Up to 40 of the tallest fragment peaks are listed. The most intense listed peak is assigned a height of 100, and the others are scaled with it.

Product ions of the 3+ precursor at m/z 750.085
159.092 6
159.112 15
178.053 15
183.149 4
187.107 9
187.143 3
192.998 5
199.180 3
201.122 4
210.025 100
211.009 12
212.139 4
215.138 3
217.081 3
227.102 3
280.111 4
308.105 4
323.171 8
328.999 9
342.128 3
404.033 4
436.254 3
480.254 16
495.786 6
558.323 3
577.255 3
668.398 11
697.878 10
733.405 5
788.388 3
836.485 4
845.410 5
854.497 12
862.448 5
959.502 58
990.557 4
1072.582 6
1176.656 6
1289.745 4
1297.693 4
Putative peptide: VSPIKEVTPPQIPEDLSSAIK (fairly confident, 90%)
Elemental formula: C101H170N24O33; Share of listed intensity explained: 48%; Backbone bonds with an ion: 7 of 20; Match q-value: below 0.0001; Precursor neutral mass: 2247.233 Da; Stretches of unproven order: V1-S2, P3-T8, P10-Q11, D15-K21
Fragment ions:
a2+ 159.112
b2+ 187.107
y4-NH3++ 201.122
PE internal 227.102
PPQ internal 323.171
PED internal 342.128
PPQI internal 436.254
y9++ 480.254
PIKEVT internal 668.398
y13++ 697.878
y7+ 733.405
b8-H2O+ 836.485
b8+ 854.497
y8+ 862.448
y9+ 959.502
y10+ 1072.582
b11+ 1176.656
b12+ 1289.745
y12+ 1297.693

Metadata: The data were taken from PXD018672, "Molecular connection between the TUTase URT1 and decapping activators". The sample originates from Arabidopsis thaliana. Peptides were produced with trypsin as the protease.